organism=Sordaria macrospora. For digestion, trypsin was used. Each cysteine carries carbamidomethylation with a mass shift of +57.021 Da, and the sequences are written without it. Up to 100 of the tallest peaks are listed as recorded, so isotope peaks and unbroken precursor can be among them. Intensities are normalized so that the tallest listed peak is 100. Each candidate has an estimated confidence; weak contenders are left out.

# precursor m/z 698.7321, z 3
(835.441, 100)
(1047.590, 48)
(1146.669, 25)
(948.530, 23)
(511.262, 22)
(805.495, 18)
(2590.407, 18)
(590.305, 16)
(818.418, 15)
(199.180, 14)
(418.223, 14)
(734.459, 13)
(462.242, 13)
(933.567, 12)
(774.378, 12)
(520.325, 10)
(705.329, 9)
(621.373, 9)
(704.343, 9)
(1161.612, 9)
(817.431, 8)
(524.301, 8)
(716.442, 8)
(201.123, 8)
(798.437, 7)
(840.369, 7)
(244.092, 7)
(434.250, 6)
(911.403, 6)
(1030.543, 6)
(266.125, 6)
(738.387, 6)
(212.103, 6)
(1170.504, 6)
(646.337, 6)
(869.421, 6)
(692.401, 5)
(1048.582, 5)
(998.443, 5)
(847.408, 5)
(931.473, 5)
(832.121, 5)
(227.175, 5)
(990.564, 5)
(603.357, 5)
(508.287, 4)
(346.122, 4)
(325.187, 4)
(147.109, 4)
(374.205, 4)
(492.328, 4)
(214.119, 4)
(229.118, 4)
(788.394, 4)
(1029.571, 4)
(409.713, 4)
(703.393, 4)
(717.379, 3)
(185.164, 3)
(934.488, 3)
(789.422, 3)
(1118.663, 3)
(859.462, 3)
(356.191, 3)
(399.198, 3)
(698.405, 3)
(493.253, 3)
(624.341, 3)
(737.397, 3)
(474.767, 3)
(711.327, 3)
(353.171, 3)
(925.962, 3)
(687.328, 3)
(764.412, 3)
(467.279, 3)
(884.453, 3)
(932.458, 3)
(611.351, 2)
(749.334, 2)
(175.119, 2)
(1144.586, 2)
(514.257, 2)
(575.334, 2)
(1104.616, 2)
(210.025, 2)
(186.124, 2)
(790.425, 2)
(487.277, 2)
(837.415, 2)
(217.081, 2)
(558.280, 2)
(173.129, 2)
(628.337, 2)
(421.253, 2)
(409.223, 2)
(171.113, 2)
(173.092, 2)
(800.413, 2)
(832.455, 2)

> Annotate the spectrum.
mz,ion
835.441,y7
1047.590,b11
1146.669,b12
948.530,y8
511.262,y4
805.495,b8
590.305,int. PNIHQ
818.418,y7-NH3
199.180,a2
418.223,y7²⁺
734.459,b7
933.567,b9
520.325,b5
621.373,b6
704.343,int. PNIHQN
524.301,b11²⁺
716.442,b7-H2O
201.123,int. VT
266.125,int. HQ
738.387,y6
212.103,int. PN
227.175,b2
990.564,b10
603.357,b6-H2O
325.187,int. LPN
374.205,y3
492.328,a5
214.119,int. GGV
229.118,y2-NH3
1029.571,b11-H2O
409.713,y7-NH3²⁺
1118.663,a12
356.191,y3-H2O
493.253,y4-H2O
624.341,y5
474.767,y8²⁺
467.279,b9²⁺
1104.616,y10
487.277,b10-NH3²⁺
173.129,int. VT-CO
421.253,b4
171.113,int. LG

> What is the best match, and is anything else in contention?
LLGHVTIAQGGVLPNIHQNL
Assignment confidence: very strong, 99%

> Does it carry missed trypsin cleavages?
There are none.

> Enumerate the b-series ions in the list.
b2, b4, b5, b6, b7, b8, b9, b10, b11 and b12.

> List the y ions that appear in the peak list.
y3, y4, y5, y6, y7, y8 and y10.

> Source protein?
Histone H2A (SMACR_08324, A0A8S8ZQ39), residues 99 to 118.